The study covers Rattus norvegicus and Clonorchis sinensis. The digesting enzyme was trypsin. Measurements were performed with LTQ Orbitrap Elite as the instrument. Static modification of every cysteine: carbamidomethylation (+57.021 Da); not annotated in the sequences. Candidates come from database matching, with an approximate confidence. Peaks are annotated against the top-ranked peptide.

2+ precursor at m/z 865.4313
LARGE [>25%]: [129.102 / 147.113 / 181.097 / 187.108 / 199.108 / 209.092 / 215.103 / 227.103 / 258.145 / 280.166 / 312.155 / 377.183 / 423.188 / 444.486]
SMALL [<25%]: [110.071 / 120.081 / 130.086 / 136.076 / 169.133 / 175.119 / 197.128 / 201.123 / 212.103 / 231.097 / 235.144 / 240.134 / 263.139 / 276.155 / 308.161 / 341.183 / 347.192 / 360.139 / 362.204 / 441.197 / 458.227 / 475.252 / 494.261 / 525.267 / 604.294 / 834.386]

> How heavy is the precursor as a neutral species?
1728.848 Da, i.e. (m/z − 1.00728) × 2.

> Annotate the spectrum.
y1-H2O (129.102); y1-NH3 (130.086); y1 (147.113); a2 (199.108); b2-H2O (209.092); b2 (227.103); y2-H2O (258.145); y2 (276.155); b3-H2O (308.161); int(PVD) (312.155); y3 (347.192); int(TEE) (360.139); b4-H2O (423.188); b4 (441.197); y4-NH3 (458.227); y4 (475.252); y5 (604.294); y7 (834.386)

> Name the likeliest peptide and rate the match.
EPVDVVTGVTEEQAEK
Est. probability: 0.99

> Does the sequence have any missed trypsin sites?
None were missed.

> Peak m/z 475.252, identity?
m/z 475.252 is y4: the last 4 residues (QAEK), charge 1+.

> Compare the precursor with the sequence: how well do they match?
Compared with the calculated m/z (865.4282), the error amounts to +3.6 ppm.